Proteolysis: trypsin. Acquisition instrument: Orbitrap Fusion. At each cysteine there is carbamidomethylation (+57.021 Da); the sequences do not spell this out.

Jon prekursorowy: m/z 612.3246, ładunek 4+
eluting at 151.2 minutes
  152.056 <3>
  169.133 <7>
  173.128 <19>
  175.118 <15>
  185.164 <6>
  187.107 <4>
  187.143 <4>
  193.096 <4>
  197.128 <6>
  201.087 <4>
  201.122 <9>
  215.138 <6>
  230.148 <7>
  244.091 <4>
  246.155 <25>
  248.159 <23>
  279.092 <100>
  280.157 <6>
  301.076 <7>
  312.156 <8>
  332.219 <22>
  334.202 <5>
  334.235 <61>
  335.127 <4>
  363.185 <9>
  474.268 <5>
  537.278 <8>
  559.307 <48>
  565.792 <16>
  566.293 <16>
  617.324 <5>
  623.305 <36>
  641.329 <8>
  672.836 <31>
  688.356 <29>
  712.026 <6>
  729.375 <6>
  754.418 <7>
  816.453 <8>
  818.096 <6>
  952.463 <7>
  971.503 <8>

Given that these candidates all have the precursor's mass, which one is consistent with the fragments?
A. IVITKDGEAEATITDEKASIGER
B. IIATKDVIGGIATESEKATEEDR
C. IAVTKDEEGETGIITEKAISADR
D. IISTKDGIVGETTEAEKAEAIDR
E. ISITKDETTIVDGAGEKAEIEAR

Choice E (ISITKDETTIVDGAGEKAEIEAR). Matched fragment ions of the b and y series: 2 for A, 1 for B, 1 for C, 4 for D and 12 for E.

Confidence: secure
Annotation: a2 = 173.128 | y1 = 175.118 | b2 = 201.122 | internal DGA = 244.091 | y2 = 246.155 | y10²⁺ = 537.278 | y11²⁺ = 565.792 | y11²⁺ M+1 = 566.293 | y5 = 617.324 | y12²⁺ = 623.305 | y13²⁺ = 672.836 | y6 = 688.356 | y14²⁺ = 729.375 | y7 = 816.453 | y18²⁺ = 952.463 | b9-H2O = 971.503